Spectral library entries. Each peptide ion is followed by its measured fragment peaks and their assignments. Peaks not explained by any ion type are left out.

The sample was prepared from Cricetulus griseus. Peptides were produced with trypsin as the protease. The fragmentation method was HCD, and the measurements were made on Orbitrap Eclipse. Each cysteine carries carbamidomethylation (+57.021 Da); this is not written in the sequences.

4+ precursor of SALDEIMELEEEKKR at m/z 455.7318
159.076 15 b2
175.118 38 y1
358.160 14 internal LDE
387.186 17 b4
409.720 17 y6++
466.262 49 y7++
498.219 17 b5-H2O
516.227 25 b5
521.779 45 y8-H2O++
522.285 53 y8-H2O++ isotope
530.784 71 y8++
596.304 100 y9++
689.388 27 y5
818.440 30 y6
931.521 16 y7
Confidence: 99%

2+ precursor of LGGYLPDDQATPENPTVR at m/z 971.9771
175.119 5 y1
228.134 7 b3
278.113 14 internal GGY
328.114 4 internal PDD
363.202 33 a4
391.196 35 b4
456.174 5 internal PDDQ
472.288 12 y4
476.286 23 a5
504.281 10 b5
527.212 4 internal PDDQA
586.331 7 y5
628.260 6 internal PDDQAT
663.306 20 y12-NH3++
711.342 4 y13-H2O++
711.841 5 y13-H2O++ isotope
720.337 20 y13++
776.886 8 y14++
812.424 49 y7
913.468 16 y8
984.508 13 y9
1095.547 3 y10-NH3
1112.566 10 y10
1131.527 3 b11
1132.533 3 b11 isotope
1227.587 8 y11
1342.631 5 y12
1439.674 100 y13
Confidence: 99%